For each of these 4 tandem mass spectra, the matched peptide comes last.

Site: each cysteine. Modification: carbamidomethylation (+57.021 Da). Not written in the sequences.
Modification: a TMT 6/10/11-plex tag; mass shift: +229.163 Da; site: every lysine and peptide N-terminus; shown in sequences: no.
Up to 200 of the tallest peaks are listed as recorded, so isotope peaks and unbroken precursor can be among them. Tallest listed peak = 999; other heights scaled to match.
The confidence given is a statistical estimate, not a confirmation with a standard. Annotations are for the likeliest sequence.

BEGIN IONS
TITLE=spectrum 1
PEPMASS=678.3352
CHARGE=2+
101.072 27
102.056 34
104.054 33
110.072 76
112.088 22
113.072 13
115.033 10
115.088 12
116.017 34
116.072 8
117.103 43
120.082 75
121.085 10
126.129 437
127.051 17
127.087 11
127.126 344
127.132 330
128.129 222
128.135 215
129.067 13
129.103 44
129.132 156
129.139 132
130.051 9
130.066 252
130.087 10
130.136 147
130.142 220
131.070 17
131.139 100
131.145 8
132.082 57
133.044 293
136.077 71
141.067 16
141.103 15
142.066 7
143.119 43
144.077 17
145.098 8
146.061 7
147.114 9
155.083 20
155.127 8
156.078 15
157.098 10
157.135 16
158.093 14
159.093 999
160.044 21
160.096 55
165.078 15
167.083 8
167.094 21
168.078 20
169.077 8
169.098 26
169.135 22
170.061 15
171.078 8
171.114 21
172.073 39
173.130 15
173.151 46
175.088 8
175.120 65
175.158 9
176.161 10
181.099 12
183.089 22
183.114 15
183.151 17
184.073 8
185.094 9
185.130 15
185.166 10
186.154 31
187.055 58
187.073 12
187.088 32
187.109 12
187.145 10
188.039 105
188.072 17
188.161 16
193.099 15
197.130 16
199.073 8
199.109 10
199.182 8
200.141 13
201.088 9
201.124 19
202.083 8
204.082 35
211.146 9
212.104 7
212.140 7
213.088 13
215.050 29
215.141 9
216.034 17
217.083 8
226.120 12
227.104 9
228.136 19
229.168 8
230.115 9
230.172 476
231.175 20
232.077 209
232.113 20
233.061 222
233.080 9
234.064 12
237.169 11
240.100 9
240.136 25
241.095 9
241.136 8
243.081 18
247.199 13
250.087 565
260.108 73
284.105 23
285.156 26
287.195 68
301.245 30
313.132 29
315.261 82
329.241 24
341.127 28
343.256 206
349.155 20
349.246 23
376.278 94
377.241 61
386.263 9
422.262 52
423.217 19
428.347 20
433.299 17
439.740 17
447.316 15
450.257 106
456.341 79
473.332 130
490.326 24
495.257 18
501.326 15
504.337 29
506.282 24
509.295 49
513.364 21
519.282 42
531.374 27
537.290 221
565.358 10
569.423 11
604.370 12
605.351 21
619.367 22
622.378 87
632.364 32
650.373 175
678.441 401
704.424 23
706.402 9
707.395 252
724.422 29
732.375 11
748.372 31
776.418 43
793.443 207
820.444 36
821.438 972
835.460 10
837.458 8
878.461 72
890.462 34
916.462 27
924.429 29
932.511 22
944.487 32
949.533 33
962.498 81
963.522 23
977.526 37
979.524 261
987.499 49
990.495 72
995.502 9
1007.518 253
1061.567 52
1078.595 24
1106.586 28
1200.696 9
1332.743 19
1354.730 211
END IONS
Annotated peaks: 250.087 [y2 +CA] | 349.155 [y3 +V] | 287.195 [b1 +G] | 450.257 [b2 +Y] | 537.290 [b3 +S] | 650.373 [b4 +L] | 707.395 [b5 +G] | 821.438 [b6 +N] | 1007.518 [b7 +W] | 1106.586 [b8 +V] | 232.077 [y2-H2O] | 519.282 [b3-H2O] | 632.364 [b4-H2O] | 990.495 [b7-NH3] | 422.262 [a2] | 509.295 [a3] | 622.378 [a4] | 793.443 [a6] | 979.524 [a7] | 1078.595 [a8] | 143.119 [LG-CO internal] | 144.077 [GN-CO internal] | 171.114 [LG internal] | 172.073 [GN internal] | 173.130 [SL-CO internal] | 183.114 [SL-H2O internal] | 201.124 [SL internal] | 232.113 [VC-CO internal] | 260.108 [VC internal] | 285.156 [LGN internal] | 133.044 [imm. C(cam)] | 136.077 [imm. Y] | 159.093 [imm. W] | 230.172 [tag ion] | 126.129 [tag reporter] | 127.126 [tag reporter] | 127.132 [tag reporter] | 128.129 [tag reporter] | 128.135 [tag reporter] | 129.132 [tag reporter] | 129.139 [tag reporter] | 130.136 [tag reporter] | 130.142 [tag reporter] | 131.139 [tag reporter] | 131.145 [tag reporter] | 160.096 [imm. W iso1] | 231.175 [tag ion iso1] | 233.080 [y2-H2O iso1]
Best hit: GYSLGNWVCA (0.99)

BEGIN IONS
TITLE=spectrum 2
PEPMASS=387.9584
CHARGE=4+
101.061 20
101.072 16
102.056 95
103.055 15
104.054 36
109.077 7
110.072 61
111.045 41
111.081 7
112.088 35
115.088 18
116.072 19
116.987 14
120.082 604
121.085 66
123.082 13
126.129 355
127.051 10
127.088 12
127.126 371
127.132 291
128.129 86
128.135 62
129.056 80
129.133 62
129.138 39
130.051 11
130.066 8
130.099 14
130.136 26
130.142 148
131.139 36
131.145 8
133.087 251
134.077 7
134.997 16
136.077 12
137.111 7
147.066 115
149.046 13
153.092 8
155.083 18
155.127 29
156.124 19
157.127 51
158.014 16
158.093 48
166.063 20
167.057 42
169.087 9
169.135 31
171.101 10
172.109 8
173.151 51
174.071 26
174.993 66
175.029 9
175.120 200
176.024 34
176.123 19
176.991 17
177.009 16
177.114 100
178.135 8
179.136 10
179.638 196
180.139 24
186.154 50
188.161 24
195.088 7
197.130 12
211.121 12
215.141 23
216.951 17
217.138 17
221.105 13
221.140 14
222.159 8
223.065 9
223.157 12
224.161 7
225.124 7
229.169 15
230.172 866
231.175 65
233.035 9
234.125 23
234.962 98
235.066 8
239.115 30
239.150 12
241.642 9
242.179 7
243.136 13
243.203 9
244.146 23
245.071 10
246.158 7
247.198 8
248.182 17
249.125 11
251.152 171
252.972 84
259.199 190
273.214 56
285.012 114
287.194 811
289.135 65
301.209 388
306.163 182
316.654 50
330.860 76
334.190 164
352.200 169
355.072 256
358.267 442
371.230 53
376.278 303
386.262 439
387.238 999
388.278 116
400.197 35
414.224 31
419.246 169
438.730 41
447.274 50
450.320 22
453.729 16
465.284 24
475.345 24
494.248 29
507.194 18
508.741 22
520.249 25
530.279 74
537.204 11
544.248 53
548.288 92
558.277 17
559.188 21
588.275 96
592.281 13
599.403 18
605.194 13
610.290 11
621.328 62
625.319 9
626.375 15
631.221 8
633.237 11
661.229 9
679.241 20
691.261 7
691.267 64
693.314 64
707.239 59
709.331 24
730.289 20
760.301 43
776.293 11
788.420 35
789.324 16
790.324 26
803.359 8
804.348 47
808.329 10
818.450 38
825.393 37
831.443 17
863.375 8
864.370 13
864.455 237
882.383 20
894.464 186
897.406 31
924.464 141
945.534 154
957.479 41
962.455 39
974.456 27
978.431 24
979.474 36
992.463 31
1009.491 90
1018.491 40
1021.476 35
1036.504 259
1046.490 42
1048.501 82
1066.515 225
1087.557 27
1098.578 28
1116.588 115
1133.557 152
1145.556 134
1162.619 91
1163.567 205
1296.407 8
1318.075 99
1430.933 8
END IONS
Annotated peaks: 376.278 [y1 +K] | 475.345 [y2 +V] | 1009.491 [y6] | 1066.515 [y7 +G] | 1163.567 [y8 +P] | 287.194 [b1 +G] | 386.262 [b2 +V] | 693.314 [b5 +PGD(+37.95)] | 992.463 [y6-NH3] | 1048.501 [y7-H2O] | 1145.556 [y8-H2O] | 259.199 [a1] | 358.267 [a2] | 120.082 [imm. F] | 230.172 [tag ion] | 126.129 [tag reporter] | 127.126 [tag reporter] | 127.132 [tag reporter] | 128.129 [tag reporter] | 128.135 [tag reporter] | 129.133 [tag reporter] | 129.138 [tag reporter] | 130.136 [tag reporter] | 130.142 [tag reporter] | 131.139 [tag reporter] | 131.145 [tag reporter] | 121.085 [imm. F iso1] | 231.175 [tag ion iso1]
Best hit: GVPGDFSFVK plus a calcium ion in place of two protons (+37.947 Da), site not determined (0.90)

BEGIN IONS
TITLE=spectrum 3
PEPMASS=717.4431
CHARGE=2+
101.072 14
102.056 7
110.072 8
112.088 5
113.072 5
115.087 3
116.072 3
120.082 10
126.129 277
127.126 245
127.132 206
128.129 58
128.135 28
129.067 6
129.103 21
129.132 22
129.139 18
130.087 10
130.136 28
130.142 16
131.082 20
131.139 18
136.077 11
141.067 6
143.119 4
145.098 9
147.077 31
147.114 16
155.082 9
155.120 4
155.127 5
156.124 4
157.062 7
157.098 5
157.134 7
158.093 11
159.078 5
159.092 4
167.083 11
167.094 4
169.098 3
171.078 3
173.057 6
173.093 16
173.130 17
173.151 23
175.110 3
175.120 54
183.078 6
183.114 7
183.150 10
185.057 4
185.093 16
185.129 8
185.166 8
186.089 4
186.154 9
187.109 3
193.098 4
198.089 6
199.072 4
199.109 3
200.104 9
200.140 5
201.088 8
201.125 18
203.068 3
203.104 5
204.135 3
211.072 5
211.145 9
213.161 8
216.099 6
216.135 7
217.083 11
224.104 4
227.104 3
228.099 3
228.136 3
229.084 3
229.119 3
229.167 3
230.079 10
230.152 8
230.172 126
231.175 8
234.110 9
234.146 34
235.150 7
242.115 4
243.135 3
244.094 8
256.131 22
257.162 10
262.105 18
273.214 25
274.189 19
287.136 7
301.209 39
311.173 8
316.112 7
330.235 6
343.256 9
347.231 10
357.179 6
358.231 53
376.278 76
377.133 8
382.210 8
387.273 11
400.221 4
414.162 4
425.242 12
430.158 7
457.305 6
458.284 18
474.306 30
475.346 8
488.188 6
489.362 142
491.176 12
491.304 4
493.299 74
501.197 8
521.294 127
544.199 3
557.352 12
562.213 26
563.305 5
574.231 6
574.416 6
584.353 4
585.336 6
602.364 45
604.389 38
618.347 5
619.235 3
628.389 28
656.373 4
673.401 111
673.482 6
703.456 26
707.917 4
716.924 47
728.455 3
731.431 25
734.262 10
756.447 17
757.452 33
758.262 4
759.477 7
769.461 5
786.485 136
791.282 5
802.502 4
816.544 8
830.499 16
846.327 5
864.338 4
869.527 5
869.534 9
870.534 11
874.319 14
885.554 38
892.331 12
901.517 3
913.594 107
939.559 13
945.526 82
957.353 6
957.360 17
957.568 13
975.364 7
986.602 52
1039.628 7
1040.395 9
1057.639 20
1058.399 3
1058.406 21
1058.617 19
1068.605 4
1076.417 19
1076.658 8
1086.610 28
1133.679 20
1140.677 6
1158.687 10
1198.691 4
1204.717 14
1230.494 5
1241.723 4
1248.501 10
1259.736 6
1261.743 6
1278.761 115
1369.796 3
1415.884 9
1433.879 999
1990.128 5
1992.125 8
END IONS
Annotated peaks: 376.278 [y1 +K] | 489.362 [y2 +I] | 604.389 [y3 +D] | 703.456 [y4 +V] | 816.544 [y5 +I] | 913.594 [y6 +P] | 457.305 [y6++] | 1076.658 [y7 +Y] | 1133.679 [y8 +G] | 301.209 [b1 +A] | 358.231 [b2 +G] | 521.294 [b3 +Y] | 618.347 [b4 +P] | 731.431 [b5 +I] | 830.499 [b6 +V] | 945.526 [b7 +D] | 1058.617 [b8 +I] | 273.214 [a1] | 330.235 [a2] | 493.299 [a3] | 802.502 [a6] | 1433.879 [precursor] | 425.242 [PIVD internal] | 136.077 [imm. Y] | 230.172 [tag ion] | 126.129 [tag reporter] | 127.126 [tag reporter] | 127.132 [tag reporter] | 128.129 [tag reporter] | 128.135 [tag reporter] | 129.132 [tag reporter] | 129.139 [tag reporter] | 130.136 [tag reporter] | 130.142 [tag reporter] | 131.139 [tag reporter] | 231.175 [tag ion iso1]
Best hit: AGYPIVDIK (0.99)

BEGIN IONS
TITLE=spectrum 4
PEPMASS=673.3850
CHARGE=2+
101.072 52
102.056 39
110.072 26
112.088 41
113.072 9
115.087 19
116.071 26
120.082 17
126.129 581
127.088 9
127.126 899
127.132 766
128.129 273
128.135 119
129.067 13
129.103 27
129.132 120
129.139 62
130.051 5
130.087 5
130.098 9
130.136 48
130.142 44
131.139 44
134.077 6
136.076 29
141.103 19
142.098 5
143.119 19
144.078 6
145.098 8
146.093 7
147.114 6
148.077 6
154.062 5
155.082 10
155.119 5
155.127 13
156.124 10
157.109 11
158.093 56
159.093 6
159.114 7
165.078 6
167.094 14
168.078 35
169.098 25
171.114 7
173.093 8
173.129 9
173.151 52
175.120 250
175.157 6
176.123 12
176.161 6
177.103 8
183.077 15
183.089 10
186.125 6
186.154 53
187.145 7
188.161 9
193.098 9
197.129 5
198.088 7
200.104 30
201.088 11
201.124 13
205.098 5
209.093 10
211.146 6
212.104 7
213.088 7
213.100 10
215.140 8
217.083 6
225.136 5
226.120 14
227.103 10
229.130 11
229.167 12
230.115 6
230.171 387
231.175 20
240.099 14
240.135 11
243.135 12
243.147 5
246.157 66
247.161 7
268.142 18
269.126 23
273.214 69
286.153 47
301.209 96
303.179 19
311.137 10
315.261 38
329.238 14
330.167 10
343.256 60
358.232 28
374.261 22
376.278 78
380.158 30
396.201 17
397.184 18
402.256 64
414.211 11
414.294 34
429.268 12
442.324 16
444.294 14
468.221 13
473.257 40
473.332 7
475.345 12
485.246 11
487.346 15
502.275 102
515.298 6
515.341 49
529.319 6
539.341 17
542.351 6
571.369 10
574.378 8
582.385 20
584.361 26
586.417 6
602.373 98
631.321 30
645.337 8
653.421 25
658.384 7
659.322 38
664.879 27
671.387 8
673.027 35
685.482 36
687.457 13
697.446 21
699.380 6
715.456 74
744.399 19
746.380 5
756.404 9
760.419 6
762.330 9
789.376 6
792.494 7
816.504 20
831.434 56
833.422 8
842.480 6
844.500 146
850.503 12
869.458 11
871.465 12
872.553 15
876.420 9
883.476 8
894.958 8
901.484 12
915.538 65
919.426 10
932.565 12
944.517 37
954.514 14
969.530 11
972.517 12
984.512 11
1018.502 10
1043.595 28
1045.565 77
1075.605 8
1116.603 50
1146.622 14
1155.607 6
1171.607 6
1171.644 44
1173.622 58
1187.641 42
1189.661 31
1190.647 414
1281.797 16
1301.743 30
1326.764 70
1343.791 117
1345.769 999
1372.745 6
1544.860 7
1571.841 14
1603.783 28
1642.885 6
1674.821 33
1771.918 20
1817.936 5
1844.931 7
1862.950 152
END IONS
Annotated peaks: 175.120 [y1 +R] | 303.179 [y2 +Q] | 502.275 [y4 +AQ] | 631.321 [y5 +E] | 744.399 [y6 +L] | 831.434 [y7 +S] | 944.517 [y8 +L] | 1045.565 [y9 +T] | 301.209 [b1 +A] | 402.256 [b2 +T] | 515.341 [b3 +L] | 602.373 [b4 +S] | 715.456 [b5 +L] | 844.500 [b6 +E] | 915.538 [b7 +A] | 1043.595 [b8 +Q] | 157.109 [y1-H2O] | 158.093 [y1-NH3] | 286.153 [y2-NH3] | 414.211 [y3-NH3] | 485.246 [y4-NH3] | 584.361 [b4-H2O] | 697.446 [b5-H2O] | 273.214 [a1] | 374.261 [a2] | 487.346 [a3] | 574.378 [a4] | 687.457 [a5] | 816.504 [a6] | 664.879 [precursor-NH3++] | 1345.769 [precursor] | 330.167 [SLE internal] | 101.072 [imm. Q] | 102.056 [imm. E] | 112.088 [imm. R-NH3] | 230.171 [tag ion] | 126.129 [tag reporter] | 127.126 [tag reporter] | 127.132 [tag reporter] | 128.129 [tag reporter] | 128.135 [tag reporter] | 129.132 [tag reporter] | 129.139 [tag reporter] | 130.136 [tag reporter] | 130.142 [tag reporter] | 131.139 [tag reporter] | 176.123 [y1 iso1] | 231.175 [tag ion iso1]
Best hit: ATLSLEAQQR (0.99)

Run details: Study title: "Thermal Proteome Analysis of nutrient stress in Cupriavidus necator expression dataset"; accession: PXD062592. The sample derives from Cupriavidus necator H16. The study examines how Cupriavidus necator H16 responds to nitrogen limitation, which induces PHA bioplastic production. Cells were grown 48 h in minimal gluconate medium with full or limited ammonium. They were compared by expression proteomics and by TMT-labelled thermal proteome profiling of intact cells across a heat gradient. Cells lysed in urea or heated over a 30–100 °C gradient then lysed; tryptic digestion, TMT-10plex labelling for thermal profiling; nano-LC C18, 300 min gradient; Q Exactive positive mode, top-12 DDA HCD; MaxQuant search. The protein sample was treated with trypsin for digestion. Acquisition instrument: Q Exactive. The peak lists were processed by MaxQuant, which moves fragments of known charge to their 1+ m/z.